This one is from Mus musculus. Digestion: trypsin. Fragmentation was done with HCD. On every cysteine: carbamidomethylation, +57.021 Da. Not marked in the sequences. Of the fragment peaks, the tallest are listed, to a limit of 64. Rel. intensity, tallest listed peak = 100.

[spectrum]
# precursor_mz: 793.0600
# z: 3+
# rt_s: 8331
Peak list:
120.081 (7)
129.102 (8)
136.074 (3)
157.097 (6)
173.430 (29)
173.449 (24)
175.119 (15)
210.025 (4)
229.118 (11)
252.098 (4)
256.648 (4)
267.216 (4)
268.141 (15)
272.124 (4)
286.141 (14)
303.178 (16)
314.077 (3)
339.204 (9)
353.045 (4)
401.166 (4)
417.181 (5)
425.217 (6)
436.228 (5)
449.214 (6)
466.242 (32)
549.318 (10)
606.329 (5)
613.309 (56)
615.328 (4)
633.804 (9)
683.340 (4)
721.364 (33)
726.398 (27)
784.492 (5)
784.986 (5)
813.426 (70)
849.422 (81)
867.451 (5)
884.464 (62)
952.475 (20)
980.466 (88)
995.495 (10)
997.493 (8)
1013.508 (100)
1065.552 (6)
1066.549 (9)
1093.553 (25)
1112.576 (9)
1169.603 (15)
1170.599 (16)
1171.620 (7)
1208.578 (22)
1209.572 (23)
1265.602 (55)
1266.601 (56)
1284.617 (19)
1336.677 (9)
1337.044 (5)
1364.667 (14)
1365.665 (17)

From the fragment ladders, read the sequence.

The precursor ion (m/z 793.0600, charge 3+) has a neutral mass of 2376.158 Da.

Stepping through the y ions from the C-terminus, beginning from water plus a proton (19.018):
y1 175.119: +156.101 = R
y2 303.178: +128.059 = Q
y3 466.242: +163.064 = Y
y4 613.309: +147.067 = F
y5 726.398: +113.089 = L/I
y6 813.426: +87.028 = S
y7 884.464: +71.038 = A
y8 1013.508: +129.044 = E
y9 1112.576: +99.068 = V
y10 1169.603: +57.027 = G
y11 1284.617: +115.014 = D
Step from the last y ion to MH+: 1092.55 = unidentified residues

b ladder, read from the N-terminal end, beginning with a proton (1.007):
b? 268.141: +267.134 = unidentified residues
b? 436.228: +168.087 = a gap that fits A + P (order open)
b? 549.318: +113.090 = L/I
b? 606.329: +57.011 = G
b? 721.364: +115.035 = D
b? 849.422: +128.058 = a gap that fits Q, or A + G (order open)
b? 980.466: +131.044 = M
b? 1093.553: +113.087 = L/I
b? 1208.578: +115.025 = D
b? 1265.602: +57.024 = G
b? 1364.667: +99.065 = V

The steps fix <gap 267.134><gap 168.087>LGD<gap 128.058>MLDGVEASLFYQR, where a mass stands for residues that they leave open. Each L may be isoleucine.

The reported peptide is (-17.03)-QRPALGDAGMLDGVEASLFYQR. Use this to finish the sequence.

Gap 267.134 -> (-17.03)-QR (267.133)
Gap 168.087 -> PA (168.090)
Gap 128.058 -> AG (128.059)
Its calculated mass is 2376.153 Da, and the precursor gives 2376.158.

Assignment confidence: firm, 99%
Interpreted peaks: imm F 120.081, internal-GV-CO 129.102, imm Y 136.074, internal-GV 157.097, y1 175.119, internal-LD 229.118, b2 268.141, internal-DGV 272.124, internal-LGD 286.141, y2 303.178, internal-PALG 339.204, internal-DGVE 401.166, internal-GMLD 417.181, b9++ 425.217, b4 436.228, y3-NH3 449.214, y3 466.242, b5 549.318, b6 606.329, y4 613.309, y11-H2O++ 633.804, b7 721.364, y5 726.398, y6 813.426, b9 849.422, y7 884.464, a10 952.475, b10 980.466, y8-H2O 995.495, y8 1013.508, a11 1065.552, b11 1093.553, y9 1112.576, y10 1169.603, y10 M+1 1170.599, b12 1208.578, b12 M+1 1209.572, b13 1265.602, y11-H2O 1266.601, y11 1284.617, a14 1336.677, b14 1364.667, b14 M+1 1365.665